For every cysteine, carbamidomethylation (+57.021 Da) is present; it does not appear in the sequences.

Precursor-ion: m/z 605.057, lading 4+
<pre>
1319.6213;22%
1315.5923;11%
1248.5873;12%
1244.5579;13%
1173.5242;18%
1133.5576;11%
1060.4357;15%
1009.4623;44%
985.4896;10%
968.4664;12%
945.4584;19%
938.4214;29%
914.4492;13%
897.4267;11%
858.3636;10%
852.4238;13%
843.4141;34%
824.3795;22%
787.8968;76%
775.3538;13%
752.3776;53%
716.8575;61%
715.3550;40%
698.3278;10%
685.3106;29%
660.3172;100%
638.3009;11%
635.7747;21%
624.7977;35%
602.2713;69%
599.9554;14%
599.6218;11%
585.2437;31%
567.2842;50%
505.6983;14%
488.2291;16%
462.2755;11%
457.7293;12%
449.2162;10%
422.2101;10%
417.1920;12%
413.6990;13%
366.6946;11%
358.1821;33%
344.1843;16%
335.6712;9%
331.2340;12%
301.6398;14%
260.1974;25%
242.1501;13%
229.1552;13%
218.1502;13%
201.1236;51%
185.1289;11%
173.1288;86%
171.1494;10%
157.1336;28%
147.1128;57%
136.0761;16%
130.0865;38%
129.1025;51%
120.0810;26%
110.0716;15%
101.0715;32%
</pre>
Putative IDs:
  KQCANLQAAIADAEQ[Deamidated]RGEMALK, 0.99
Mods: deamidation on Q15
Molecular formula: C99H169N31O35S2
Bonds covered: 14 of 21
Precursor neutral mass: 2416.199 Da
Peak annotations: 147.1128 y(1), 260.1974 y(2), 331.2340 y(3), 462.2755 y(4), 1133.5576 y(10), 567.2842 y(10)++, 1248.5873 y(11), 624.7977 y(11)++, 1319.6213 y(12), 660.3172 y(12)++, 716.8575 y(13)++, 752.3776 y(14)++, 787.8968 y(15)++, 417.1920 b(3), 488.2291 b(4), 602.2713 b(5), 301.6398 b(5)++, 715.3550 b(6), 358.1821 b(6)++, 843.4141 b(7), 422.2101 b(7)++, 914.4492 b(8), 457.7293 b(8)++, 985.4896 b(9), 129.1025 y(1)-H2O, 130.0865 y(1)-NH3, 120.0810 b(2)-H2O++, 585.2437 b(5)-NH3, 698.3278 b(6)-NH3, 413.6990 b(7)-NH3++, 897.4267 b(8)-NH3, 449.2162 b(8)-NH3++, 968.4664 b(9)-NH3, 157.1336 int. AI-CO, 185.1289 int. AI, 242.1501 int. LQ, 101.0715 imm Q

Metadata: Origin (species): Homo sapiens. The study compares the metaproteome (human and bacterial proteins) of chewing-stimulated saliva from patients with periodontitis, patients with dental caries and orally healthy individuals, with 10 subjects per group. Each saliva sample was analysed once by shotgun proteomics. Protein digestion was performed with trypsin. Fragmentation by HCD.